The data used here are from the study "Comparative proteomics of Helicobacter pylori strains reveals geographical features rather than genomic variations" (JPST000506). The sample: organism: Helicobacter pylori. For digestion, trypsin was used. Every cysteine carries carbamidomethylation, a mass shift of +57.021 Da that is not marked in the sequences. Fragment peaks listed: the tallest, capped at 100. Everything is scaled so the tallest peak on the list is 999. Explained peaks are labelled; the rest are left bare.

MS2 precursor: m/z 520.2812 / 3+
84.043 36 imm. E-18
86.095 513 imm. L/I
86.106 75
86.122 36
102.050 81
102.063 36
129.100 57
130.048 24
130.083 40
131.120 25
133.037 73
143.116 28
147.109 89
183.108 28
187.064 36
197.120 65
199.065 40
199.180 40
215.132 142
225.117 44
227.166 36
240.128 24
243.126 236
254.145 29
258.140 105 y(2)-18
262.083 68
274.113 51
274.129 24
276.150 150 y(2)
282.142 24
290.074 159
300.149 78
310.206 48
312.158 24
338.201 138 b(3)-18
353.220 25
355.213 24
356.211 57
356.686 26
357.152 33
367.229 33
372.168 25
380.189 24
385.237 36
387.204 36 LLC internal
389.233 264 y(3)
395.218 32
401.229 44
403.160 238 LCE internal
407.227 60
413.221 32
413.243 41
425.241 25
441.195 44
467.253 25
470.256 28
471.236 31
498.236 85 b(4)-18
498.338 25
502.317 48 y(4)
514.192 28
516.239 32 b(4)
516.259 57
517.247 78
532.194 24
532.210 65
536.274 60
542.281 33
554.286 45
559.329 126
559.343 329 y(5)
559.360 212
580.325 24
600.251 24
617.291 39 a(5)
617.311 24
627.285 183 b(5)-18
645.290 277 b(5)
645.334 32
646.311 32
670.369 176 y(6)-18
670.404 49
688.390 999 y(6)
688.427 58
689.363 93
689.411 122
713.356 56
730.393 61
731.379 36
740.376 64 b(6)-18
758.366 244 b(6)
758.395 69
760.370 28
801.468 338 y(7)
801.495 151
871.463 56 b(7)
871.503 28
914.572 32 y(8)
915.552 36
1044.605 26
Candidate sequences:
* ELLCELIEGILEK - firm
Elemental formula: C69H119N15O23S
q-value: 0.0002
Order not fixed by the main ion series: E1-C4, E12-K13